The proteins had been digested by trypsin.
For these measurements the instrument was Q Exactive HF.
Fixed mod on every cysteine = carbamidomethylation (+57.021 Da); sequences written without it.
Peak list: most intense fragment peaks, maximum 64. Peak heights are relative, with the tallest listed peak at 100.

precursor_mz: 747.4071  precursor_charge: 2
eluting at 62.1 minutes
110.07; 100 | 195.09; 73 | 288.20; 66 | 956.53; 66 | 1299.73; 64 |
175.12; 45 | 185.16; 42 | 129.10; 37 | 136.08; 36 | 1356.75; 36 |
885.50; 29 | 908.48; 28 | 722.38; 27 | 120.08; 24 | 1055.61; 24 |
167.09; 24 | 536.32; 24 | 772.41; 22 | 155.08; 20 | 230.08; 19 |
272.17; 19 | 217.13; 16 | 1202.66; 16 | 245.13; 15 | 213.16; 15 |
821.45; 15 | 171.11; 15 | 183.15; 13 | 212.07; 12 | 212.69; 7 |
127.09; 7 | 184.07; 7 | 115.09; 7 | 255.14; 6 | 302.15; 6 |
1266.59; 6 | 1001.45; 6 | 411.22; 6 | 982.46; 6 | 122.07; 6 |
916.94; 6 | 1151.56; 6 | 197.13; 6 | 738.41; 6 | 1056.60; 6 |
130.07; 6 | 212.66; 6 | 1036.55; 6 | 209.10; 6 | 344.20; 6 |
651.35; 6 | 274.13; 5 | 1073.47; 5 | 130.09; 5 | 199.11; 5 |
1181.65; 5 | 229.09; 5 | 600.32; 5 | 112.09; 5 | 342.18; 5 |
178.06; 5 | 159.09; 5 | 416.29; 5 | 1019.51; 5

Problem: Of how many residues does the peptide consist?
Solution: 14 residues long.

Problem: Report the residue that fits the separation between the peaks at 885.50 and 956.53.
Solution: The gap comes to 71.03. The residue that fits is alanine (A), residue mass 71.04.

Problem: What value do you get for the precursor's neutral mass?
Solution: It is 1492.800 Da, since (m/z − 1.00728) × 2 gives that value.

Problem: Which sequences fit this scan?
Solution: HGPFVAINMAAIPR
Probability: 0.99
Close rivals: none found

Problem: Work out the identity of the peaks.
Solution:
ion	m/z
imm H	110.07
imm R-NH3	112.09
imm F	120.08
int(GP-CO)	127.09
int(GP)	155.08
a2	167.09
int(VA)	171.11
y1	175.12
b2	195.09
int(PF-CO)	217.13
int(PF)	245.13
y2-NH3	255.14
y2	272.17
int(GPF)	302.15
int(PFV)	344.20
b13-H2O++	651.35
p-H2O++	738.41
y7	772.41
y8	885.50
y9	956.53
y11	1202.66
y12	1299.73
y13	1356.75